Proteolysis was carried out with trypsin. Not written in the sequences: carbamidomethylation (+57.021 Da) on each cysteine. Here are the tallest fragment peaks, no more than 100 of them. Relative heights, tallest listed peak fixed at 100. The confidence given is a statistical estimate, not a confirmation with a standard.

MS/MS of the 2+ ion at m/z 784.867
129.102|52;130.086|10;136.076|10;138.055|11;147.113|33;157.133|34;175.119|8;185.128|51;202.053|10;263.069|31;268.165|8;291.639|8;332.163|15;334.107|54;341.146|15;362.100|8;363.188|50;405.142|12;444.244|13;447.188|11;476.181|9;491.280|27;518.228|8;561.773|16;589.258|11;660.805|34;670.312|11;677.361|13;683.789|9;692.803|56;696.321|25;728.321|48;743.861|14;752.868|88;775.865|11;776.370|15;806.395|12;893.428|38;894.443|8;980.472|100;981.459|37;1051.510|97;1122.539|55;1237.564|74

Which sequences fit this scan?
1) IAM[Oxidation]DAASSEWKSEK [secure, 99%]

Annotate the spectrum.
y1: 147.113
y3: 363.188
y4: 491.280
y5: 677.361
y6: 806.395
y7: 893.428
y8: 980.472
y9: 1051.510
y10: 1122.539
y10(2+): 561.773
y11: 1237.564
y12(2+): 692.803
y13(2+): 728.321
b2: 185.128
b3: 332.163
b4: 447.188
b5: 518.228
b6: 589.258
y1-H2O: 129.102
y1-NH3: 130.086
y12-CH4SO(2+): 660.805
y12-H2O(2+): 683.789
y13-CH4SO(2+): 696.321
b3-CH4SO: 268.165
a2: 157.133
precursor-CH4SO(2+): 752.868
precursor-H2O(2+): 775.865
internal-M[Oxidation]D: 263.069
internal-AM[Oxidation]D: 334.107
internal-AM[Oxidation]DA: 405.142
precursor-H2O(2+) M+1: 776.370

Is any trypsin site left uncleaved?
The number of missed sites is 1: after K11.

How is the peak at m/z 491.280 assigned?
The peak at m/z 491.280 is y4: the last 4 residues (KSEK), charge 1+.